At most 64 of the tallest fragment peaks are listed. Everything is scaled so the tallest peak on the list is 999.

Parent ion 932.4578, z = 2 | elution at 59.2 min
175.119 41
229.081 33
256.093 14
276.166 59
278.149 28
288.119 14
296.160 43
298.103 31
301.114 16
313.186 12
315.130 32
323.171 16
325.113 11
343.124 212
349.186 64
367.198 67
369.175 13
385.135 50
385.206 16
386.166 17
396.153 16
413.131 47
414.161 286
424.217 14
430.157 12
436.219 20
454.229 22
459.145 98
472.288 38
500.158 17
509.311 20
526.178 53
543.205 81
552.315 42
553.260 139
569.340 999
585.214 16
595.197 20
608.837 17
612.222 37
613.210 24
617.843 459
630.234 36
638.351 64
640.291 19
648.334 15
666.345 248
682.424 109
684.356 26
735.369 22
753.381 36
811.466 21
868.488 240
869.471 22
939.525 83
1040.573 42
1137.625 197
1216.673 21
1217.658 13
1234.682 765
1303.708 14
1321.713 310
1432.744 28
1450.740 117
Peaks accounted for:
  175.119 y1
  229.081 b2
  276.166 y2
  278.149 internal PPT-H2O
  288.119 internal AES
  296.160 internal PPT
  301.114 internal DNA
  315.130 a3
  325.113 b3-H2O
  343.124 b3
  367.198 internal PPTA
  386.166 a4
  396.153 b4-H2O
  414.161 b4
  424.217 internal PPTAG
  430.157 internal DNAE
  472.288 y4
  526.178 b5-NH3
  543.205 b5
  552.315 y5-NH3
  553.260 internal PPTAGE
  569.340 y5
  608.837 y12-H2O 2+
  612.222 b6-H2O
  613.210 b6-NH3
  617.843 y12 2+
  630.234 b6
  682.424 y6
  811.466 y7
  868.488 y8
  939.525 y9
  1040.573 y10
  1137.625 y11
  1216.673 y12-H2O
  1217.658 y12-NH3
  1234.682 y12
  1303.708 y13-H2O
  1321.713 y13
  1432.744 y14-H2O
  1450.740 y14
Potential peptides: {"(ac)-ADNAESPPTAGEIPPVTR": "99%"}
PTMs: acetylation on the N-terminus; Calculated mass: 1862.9010 Da; Precursor error: +0.0 ppm; Matched intensity: 84%; Cleavages seen: 15 of 17; Source protein: Calcium-transporting ATPase (SMACR_03383, A0A8S8ZPZ8); Taxon: Sordaria macrospora; Measured neutral mass: 1862.901 Da; Residues whose order the peaks leave open: A1-D2, P15-V16

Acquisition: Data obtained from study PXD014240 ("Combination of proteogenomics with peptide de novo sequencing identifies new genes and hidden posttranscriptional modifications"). The sample comes from Sordaria macrospora. Digested with trypsin.